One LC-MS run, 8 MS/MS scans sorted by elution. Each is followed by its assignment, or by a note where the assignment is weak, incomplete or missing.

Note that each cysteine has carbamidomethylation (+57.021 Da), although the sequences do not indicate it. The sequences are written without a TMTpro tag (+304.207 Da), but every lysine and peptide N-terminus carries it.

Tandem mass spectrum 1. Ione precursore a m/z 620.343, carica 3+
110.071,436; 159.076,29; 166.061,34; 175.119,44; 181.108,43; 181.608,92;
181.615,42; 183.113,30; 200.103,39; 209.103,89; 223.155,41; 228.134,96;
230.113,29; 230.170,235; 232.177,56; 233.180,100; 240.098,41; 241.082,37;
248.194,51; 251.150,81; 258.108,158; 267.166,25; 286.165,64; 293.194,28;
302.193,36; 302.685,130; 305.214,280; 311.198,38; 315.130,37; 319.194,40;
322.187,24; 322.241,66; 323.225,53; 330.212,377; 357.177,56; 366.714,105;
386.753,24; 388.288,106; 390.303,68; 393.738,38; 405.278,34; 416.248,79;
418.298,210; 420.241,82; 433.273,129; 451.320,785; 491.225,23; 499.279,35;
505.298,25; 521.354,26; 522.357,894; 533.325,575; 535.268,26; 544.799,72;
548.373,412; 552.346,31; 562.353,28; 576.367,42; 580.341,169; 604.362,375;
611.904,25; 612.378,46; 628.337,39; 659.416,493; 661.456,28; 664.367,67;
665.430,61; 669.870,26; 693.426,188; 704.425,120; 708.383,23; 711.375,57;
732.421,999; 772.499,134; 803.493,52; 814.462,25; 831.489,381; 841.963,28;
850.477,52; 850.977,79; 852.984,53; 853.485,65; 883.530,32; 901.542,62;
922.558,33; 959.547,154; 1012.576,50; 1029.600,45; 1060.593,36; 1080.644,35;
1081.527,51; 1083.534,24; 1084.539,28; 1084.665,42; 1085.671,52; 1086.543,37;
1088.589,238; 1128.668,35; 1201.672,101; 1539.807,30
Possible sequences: unknown
Part of the spectrum fits: LDAQVQELHAK (3+), giving 451.320 y1+; 522.357 y2+; 533.325 b2+; 604.362 b3+; 659.416 y3+; 732.421 b4+; 772.499 y4+; 831.489 b5+; 901.542 y5+; 959.547 b6+; 1029.600 y6+; 1088.589 b7+; 1128.668 y7+; 1201.672 b8+

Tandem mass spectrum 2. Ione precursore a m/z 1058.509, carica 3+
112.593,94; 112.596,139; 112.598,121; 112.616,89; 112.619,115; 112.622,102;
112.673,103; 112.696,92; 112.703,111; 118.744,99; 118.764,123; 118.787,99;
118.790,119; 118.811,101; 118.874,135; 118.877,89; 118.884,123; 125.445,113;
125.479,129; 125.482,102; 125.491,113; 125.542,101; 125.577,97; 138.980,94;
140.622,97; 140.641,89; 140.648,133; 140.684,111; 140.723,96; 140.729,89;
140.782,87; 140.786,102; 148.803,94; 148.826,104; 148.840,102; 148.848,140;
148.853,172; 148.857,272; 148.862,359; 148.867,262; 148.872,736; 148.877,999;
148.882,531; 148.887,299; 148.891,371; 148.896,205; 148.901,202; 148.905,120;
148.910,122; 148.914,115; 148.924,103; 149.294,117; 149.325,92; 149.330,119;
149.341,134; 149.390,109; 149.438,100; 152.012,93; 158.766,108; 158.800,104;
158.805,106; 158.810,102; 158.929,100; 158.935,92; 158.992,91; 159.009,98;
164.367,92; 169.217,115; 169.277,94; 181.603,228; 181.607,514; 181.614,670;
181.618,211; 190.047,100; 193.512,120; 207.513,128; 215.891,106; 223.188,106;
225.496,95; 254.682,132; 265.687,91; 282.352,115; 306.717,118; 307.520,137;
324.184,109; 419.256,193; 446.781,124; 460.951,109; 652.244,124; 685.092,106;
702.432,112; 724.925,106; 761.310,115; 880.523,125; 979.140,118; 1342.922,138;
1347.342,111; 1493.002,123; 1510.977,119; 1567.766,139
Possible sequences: no confident match

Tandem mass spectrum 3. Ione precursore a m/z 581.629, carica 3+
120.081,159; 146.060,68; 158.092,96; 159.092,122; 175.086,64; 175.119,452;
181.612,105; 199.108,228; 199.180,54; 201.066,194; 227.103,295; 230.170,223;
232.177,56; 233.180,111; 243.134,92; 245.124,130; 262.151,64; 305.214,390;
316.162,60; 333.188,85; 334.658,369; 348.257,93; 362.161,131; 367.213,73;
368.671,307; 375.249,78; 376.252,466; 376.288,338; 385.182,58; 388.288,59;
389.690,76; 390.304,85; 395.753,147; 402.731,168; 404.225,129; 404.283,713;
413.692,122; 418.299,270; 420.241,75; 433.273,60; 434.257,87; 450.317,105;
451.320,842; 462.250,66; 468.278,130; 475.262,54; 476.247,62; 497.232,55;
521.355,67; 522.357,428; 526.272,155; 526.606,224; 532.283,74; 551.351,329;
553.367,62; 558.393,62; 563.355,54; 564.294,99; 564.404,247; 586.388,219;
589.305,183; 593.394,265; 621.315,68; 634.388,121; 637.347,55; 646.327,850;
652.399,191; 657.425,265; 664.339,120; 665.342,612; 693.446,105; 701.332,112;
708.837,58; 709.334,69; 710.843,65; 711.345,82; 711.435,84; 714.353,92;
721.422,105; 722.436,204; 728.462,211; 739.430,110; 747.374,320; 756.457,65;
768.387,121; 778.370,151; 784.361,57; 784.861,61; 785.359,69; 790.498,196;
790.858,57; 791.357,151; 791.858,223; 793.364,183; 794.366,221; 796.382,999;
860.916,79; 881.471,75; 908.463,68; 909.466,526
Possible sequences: unassigned
Part of the spectrum fits: DGSTMLIEAAK (3+), giving 451.320 y1+; 522.357 y2+; 564.294 b3+; 593.394 y3+; 665.342 b4+; 722.436 y4+; 796.382 b5+; 909.466 b6+

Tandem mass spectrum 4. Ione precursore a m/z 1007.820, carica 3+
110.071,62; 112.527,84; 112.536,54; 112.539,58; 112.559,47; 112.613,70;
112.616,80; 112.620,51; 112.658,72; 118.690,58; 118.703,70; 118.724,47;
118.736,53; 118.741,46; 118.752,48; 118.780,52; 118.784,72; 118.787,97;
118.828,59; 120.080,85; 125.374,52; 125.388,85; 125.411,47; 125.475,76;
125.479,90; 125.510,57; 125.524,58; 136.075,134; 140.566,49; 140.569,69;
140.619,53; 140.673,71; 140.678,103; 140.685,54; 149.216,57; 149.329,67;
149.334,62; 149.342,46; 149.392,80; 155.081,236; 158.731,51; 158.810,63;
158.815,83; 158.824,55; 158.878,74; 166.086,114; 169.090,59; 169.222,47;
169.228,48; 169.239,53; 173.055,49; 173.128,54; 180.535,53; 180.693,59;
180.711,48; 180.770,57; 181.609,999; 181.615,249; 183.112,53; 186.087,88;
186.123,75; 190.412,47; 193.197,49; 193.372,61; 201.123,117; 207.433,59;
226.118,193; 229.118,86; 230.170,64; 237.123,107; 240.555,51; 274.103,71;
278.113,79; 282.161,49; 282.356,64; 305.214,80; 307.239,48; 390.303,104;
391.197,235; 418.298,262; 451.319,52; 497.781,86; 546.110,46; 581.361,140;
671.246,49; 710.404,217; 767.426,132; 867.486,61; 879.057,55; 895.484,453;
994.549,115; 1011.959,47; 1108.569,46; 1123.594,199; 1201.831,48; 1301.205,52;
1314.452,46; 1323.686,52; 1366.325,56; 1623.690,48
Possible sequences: no peptide assigned

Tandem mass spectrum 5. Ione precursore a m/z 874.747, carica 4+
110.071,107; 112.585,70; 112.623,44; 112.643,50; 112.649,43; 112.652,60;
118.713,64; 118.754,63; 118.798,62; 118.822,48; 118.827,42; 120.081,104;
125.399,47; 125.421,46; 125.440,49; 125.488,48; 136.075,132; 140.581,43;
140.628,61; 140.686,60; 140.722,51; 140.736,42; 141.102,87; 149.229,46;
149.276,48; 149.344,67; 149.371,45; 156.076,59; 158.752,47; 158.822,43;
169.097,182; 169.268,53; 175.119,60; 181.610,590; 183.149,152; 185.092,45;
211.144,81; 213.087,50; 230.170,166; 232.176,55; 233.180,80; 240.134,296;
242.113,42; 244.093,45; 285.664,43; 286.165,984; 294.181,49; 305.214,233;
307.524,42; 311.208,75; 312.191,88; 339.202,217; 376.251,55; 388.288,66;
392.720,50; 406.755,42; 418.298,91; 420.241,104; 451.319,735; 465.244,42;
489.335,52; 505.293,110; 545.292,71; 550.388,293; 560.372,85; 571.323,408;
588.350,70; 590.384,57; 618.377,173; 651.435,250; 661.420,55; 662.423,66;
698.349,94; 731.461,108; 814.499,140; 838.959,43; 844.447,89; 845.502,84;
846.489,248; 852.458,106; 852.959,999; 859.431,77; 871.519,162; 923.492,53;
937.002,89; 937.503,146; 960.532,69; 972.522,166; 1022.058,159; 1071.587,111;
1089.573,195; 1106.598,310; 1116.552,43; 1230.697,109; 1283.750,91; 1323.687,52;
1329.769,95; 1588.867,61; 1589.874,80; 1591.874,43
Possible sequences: no peptide assigned

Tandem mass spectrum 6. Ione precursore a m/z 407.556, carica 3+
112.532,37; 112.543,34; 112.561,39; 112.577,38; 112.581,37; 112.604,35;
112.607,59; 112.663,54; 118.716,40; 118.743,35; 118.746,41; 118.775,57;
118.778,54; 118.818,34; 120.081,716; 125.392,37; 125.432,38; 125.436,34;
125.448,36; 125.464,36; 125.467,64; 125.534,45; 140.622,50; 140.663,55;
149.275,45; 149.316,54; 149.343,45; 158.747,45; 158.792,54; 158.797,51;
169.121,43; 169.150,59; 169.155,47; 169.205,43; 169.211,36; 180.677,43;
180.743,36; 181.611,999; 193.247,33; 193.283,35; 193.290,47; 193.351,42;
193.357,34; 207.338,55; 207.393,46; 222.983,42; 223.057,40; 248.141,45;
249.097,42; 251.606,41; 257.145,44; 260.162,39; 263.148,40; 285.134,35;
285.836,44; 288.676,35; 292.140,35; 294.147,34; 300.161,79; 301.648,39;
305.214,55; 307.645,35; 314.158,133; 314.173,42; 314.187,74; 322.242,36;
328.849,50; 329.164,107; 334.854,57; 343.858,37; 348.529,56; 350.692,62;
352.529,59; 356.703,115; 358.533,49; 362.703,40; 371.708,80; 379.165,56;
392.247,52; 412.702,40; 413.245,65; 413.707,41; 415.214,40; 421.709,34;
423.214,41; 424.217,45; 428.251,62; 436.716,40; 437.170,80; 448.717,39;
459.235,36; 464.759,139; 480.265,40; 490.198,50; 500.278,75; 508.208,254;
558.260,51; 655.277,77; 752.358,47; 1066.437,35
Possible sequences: none found

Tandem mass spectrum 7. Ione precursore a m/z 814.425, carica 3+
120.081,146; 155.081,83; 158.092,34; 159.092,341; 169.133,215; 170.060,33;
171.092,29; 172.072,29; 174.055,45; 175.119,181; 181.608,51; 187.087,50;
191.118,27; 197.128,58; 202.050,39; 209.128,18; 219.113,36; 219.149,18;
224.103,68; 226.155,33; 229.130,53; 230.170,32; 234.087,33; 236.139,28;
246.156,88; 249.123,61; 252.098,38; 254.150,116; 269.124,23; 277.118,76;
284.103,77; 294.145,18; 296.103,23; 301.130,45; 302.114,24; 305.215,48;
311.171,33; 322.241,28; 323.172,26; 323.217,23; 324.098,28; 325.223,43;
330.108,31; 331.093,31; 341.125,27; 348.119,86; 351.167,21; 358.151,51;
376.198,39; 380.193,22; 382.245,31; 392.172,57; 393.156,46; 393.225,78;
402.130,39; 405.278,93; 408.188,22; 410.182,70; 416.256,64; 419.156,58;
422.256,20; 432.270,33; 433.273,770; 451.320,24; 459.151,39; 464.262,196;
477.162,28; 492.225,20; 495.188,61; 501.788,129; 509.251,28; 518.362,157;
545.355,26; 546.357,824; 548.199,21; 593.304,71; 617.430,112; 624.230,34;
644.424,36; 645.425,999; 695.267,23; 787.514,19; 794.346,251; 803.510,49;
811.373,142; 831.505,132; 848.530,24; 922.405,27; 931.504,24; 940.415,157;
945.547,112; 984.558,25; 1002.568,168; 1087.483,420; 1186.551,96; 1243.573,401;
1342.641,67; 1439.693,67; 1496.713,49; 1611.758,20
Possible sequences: unknown

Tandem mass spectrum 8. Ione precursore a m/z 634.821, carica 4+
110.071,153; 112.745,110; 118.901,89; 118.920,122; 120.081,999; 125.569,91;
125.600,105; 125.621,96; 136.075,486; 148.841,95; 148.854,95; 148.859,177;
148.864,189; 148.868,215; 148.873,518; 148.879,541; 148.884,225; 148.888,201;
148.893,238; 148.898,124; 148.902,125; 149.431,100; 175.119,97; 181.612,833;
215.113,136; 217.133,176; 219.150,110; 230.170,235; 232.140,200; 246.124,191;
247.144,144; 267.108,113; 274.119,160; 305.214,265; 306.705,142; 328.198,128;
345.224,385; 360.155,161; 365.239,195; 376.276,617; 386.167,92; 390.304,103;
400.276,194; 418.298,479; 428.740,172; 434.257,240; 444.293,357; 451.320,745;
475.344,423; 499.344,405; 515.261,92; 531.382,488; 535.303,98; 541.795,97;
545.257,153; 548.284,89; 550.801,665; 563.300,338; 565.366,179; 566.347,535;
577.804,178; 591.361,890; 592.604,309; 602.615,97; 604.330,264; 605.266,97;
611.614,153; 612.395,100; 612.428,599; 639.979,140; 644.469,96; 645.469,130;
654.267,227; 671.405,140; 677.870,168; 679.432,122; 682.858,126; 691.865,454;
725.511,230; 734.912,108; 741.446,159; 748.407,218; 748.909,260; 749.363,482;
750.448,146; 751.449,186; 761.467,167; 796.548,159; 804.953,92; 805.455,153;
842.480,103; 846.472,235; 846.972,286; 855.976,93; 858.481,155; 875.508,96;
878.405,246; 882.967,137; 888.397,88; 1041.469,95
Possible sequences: not identified

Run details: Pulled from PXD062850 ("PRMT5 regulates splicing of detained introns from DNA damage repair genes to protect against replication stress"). Sample species: Homo sapiens. Sample conditions: material: Merkel cell carcinoma cells. enzyme=trypsin. Fragment spectra were generated by HCD and measured on Orbitrap Eclipse.